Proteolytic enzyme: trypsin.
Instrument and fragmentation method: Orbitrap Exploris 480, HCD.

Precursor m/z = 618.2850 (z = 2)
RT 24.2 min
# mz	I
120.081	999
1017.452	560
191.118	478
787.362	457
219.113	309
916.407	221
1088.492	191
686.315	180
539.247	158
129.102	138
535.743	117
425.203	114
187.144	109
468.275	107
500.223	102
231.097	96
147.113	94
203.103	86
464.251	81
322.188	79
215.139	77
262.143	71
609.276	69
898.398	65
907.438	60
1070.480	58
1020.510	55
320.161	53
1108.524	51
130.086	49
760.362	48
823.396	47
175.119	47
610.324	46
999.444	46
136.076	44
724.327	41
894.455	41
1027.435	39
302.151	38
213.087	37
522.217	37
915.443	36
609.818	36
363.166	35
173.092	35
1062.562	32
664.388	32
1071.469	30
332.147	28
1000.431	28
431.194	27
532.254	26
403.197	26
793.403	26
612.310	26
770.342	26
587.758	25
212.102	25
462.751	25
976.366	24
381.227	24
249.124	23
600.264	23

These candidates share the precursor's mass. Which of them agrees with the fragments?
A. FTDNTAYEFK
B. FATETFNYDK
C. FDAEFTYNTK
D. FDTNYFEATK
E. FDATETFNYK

FATETFNYDK, listed as B. The counts of b and y ions that match are 3 for A, 11 for B, 2 for C, 2 for D and 2 for E.

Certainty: 0.99
Labelled peaks:
ion	m/z
imm F	120.08
y1-H2O	129.10
y1-NH3	130.09
imm Y	136.08
y1	147.11
AT internal	173.09
a2	191.12
TE-CO internal	203.10
TE-H2O internal	213.09
b2	219.11
TE internal	231.10
TF internal	249.12
y2	262.14
b3-H2O	302.15
b3	320.16
TET internal	332.15
TFN internal	363.17
y3	425.20
b4-H2O	431.19
y8-H2O++	500.22
y4-NH3	522.22
y9-H2O++	535.74
y4	539.25
p-H2O++	609.28
y5	686.32
y6-NH3	770.34
y6	787.36
y7-H2O	898.40
y7	916.41
y8-H2O	999.44
y8-NH3	1000.43
y8	1017.45
y9-H2O	1070.48
y9-NH3	1071.47
y9	1088.49
Another precursor seems to contribute: TIIFYESPHK, charge 2, m/z 617.83; its peaks: b2 215.14, y3 381.23, y6 760.36, y7 907.44, y8 1020.51